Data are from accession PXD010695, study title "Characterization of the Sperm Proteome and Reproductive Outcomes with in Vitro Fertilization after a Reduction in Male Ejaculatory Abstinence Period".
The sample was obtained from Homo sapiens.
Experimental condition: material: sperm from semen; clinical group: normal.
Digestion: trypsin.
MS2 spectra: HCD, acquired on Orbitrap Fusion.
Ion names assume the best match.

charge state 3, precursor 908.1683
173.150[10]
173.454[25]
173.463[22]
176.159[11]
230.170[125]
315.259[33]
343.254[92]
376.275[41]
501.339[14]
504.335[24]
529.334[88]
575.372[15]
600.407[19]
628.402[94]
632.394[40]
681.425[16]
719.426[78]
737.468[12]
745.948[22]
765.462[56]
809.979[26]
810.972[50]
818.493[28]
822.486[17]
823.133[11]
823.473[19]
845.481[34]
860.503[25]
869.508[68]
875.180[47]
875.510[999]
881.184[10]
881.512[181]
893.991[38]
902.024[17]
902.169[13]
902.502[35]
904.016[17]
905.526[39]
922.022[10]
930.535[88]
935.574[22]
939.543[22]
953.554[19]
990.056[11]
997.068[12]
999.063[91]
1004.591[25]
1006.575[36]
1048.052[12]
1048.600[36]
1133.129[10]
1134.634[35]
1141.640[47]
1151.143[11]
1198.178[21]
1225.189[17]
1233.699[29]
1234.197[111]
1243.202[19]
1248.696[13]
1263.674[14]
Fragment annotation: 376.275 [y1], 504.335 [y2], 575.372 [y3], 632.394 [y4], 719.426 [y5], 818.493 [y6], 905.526 [y7], 1006.575 [y8], 1134.634 [y9], 1263.674 [y10], 810.972 [y11++], 1048.052 [y15++], 343.254 [b1], 529.334 [b2], 628.402 [b3], 765.462 [b4], 822.486 [b5], 935.574 [b6], 845.481 [y12-H3PO4++], 902.024 [y13-H3PO4++], 930.535 [y14-H3PO4++], 999.063 [y15-H3PO4++], 1048.600 [y16-H3PO4++], 1141.640 [y17-H3PO4++], 1004.591 [b7-H3PO4], 681.425 [b8-H3PO4++], 745.948 [b9-H3PO4++], 809.979 [b10-H3PO4++], 860.503 [b11-H3PO4++], 904.016 [b12-H3PO4++], 953.554 [b13-H3PO4++], 997.068 [b14-H3PO4++], 315.259 [a1], 501.339 [a2], 600.407 [a3], 737.468 [a4], 875.510 [prec-H3PO4+++], 902.169 [prec-H2O+++], 902.502 [prec-NH3+++], 230.170 [tag ion]
Candidate: (+229.16)-LWVHGLS(+79.97)K(+229.16)EQTSVSGAQK(+229.16) - 99%
Chemical formula: C110[13C]12H200N28[15N]3O36P | Theoretical neutral mass: 2721.4824 Da | Mass error: +0.3 ppm | Bonds covered: 17 of 17 | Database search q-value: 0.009 | Observed mass: 2721.483 Da | Order taken from the database: none